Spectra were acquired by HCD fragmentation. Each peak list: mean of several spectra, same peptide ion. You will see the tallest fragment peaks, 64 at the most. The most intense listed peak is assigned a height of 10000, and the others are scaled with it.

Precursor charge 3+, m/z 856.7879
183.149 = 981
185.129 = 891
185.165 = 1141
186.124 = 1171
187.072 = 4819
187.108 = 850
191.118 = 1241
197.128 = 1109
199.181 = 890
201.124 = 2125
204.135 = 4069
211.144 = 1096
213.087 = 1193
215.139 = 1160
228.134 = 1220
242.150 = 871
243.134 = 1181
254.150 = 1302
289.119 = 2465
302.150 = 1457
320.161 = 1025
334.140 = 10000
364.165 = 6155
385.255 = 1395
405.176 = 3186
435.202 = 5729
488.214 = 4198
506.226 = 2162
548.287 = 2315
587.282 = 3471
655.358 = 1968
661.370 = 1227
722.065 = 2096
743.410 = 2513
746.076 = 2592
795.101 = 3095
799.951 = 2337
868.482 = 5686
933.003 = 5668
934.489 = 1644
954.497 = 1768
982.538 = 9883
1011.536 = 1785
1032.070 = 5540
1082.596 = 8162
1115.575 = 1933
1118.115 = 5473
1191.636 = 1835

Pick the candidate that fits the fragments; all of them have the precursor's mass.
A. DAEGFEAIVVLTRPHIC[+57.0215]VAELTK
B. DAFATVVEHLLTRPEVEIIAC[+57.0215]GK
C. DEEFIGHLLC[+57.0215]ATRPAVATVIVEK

DAFATVVEHLLTRPEVEIIAC[+57.0215]GK, labeled B.

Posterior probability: 99%
Peak annotations: y2 at 204.135 | y3 at 364.165 | y4 at 435.202 | y5 at 548.287 | y6 at 661.370 | y10 at 1115.575 | y13++ at 743.410 | y14++ at 799.951 | y15++ at 868.482 | y16++ at 933.003 | y17++ at 982.538 | y18++ at 1032.070 | y19++ at 1082.596 | y20++ at 1118.115 | b2 at 187.072 | b3 at 334.140 | b4 at 405.176 | b5 at 506.226 | b17++ at 954.497 | y2-H2O at 186.124 | y2-NH3 at 187.108 | b5-H2O at 488.214 | b6-H2O at 587.282 | int. IA at 185.129 | int. LT-H2O at 197.128 | int. TV at 201.124 | int. LT at 215.139 | int. EI at 243.134 | int. FAT-H2O at 302.150 | int. FAT at 320.161